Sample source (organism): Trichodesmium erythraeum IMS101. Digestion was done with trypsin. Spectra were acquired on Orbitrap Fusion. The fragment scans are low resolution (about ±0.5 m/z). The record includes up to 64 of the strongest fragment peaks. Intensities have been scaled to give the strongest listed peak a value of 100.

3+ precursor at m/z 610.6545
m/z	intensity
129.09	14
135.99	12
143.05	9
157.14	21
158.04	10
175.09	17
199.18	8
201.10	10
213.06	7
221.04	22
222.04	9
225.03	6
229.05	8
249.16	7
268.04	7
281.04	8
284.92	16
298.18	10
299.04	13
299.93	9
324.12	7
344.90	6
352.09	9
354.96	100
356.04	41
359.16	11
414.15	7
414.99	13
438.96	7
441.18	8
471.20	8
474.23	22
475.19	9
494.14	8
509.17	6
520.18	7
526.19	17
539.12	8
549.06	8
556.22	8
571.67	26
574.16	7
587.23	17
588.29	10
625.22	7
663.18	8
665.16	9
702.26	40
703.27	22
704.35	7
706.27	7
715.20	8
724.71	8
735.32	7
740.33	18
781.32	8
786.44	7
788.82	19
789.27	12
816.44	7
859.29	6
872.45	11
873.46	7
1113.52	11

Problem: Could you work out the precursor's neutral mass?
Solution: It comes to 1828.942 Da, via (m/z − 1.00728) × 3.

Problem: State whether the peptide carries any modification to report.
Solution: Modifications to report: none.

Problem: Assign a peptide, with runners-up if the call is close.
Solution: LAILDETDSGLDIDALR
Conf.: confident, 99%

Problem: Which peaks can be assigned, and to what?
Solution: {"702.26": "y6", "474.23": "y4", "703.27": "y6 iso1", "157.14": "a2 or y1-H2O", "526.19": "b5", "175.09": "y1", "587.23": "y5", "872.45": "y8", "359.16": "y3", "298.18": "b3", "475.19": "y4 iso1", "873.46": "y8 iso1"}

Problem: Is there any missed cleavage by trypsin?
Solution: No missed sites.

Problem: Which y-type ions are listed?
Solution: y1, y3, y4, y5, y6 and y8.

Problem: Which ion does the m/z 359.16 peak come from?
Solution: m/z 359.16 is assigned as y3, that is, the last 3 residues (ALR), charge 1+.

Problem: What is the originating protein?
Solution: FeS assembly ATPase SufC (Tery_4356, Q10WM6), residues 185 to 201.